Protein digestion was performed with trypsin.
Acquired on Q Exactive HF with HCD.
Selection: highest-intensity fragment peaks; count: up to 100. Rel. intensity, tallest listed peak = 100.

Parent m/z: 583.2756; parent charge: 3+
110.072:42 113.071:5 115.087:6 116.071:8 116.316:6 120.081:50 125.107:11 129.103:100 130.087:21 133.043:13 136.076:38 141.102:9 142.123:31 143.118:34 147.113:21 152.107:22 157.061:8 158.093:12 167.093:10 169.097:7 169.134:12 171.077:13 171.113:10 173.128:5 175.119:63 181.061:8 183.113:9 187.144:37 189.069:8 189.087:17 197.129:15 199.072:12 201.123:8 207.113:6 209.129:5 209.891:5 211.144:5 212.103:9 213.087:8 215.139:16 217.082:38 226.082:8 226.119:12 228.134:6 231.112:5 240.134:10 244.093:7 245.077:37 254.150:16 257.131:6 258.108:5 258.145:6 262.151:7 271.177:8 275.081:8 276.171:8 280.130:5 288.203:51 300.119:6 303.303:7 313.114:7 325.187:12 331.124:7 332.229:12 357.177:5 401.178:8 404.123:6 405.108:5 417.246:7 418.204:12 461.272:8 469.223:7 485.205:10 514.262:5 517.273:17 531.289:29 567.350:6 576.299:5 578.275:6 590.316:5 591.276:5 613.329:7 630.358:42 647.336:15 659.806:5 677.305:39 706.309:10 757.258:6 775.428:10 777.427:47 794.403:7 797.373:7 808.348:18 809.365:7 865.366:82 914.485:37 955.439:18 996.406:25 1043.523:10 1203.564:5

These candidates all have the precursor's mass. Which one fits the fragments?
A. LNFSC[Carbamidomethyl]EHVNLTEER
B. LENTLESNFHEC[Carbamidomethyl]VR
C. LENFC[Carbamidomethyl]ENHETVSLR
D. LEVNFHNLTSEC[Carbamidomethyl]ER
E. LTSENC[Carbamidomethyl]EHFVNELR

Candidate E, LTSENC[Carbamidomethyl]EHFVNELR.

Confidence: 0.99
What each peak is:
- 110.072: imm. H
- 120.081: imm. F
- 133.043: imm. C(cam)
- 158.093: y1-17
- 175.119: y1
- 187.144: a2
- 197.129: b2-18
- 209.129: y3^2
- 215.139: b2
- 271.177: y2-17
- 288.203: y2
- 313.114: int. SEN-18
- 331.124: int. SEN
- 357.177: int. NEL
- 404.123: int. ENC[Carbamidomethyl]
- 417.246: y3
- 514.262: y4-17
- 531.289: y4
- 613.329: y5-17
- 630.358: y5
- 777.427: y6
- 914.485: y7
- 1043.523: y8
- 1203.564: y9